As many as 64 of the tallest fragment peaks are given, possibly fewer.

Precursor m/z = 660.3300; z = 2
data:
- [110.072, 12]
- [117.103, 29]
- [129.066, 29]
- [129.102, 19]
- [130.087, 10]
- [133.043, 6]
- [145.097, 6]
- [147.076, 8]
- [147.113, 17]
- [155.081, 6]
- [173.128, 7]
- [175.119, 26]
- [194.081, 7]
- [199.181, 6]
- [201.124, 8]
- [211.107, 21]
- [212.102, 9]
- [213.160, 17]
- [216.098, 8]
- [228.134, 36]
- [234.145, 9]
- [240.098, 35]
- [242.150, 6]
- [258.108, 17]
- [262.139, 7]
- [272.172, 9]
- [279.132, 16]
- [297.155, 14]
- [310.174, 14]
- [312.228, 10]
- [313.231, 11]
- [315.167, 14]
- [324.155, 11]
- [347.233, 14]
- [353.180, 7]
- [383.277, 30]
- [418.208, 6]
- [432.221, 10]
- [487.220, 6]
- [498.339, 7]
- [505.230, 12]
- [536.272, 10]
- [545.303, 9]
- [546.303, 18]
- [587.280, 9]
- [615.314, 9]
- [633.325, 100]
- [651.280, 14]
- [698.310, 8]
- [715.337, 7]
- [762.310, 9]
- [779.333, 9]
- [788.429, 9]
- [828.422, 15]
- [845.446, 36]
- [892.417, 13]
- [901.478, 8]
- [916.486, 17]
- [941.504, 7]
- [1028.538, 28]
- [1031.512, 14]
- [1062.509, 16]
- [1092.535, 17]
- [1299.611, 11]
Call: VQSLLQNM(ox)QDK
Certainty: fairly confident, 90%
Modifications: oxidation on M8; Molecular formula: C54H94N16O20S; Monoisotopic mass: 1318.6551 Da; Matched intensity: 28%; Bond coverage: 7 of 10; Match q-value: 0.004; Cleavage: one end was not made by the enzyme; Order taken from the database: V1-Q2, N7-Q9
Labelled peaks: 147.113 -> y(1), 262.139 -> y(2), 651.280 -> y(5), 779.333 -> y(6), 892.417 -> y(7), 1092.535 -> y(9), 228.134 -> b(2), 315.167 -> b(3), 129.102 -> y(1)-H2O, 130.087 -> y(1)-NH3, 587.280 -> y(5)-CH4SO, 715.337 -> y(6)-CH4SO, 762.310 -> y(6)-NH3, 828.422 -> y(7)-CH4SO, 941.504 -> y(8)-CH4SO, 1028.538 -> y(9)-CH4SO, 211.107 -> b(2)-NH3, 297.155 -> b(3)-H2O

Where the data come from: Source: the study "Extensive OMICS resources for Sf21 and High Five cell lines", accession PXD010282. The study's record names Spodoptera frugiperda and Trichoplusia ni. enzyme=trypsin. Fragment m/z values are singly charged equivalents where a charge could be assigned, and as recorded otherwise.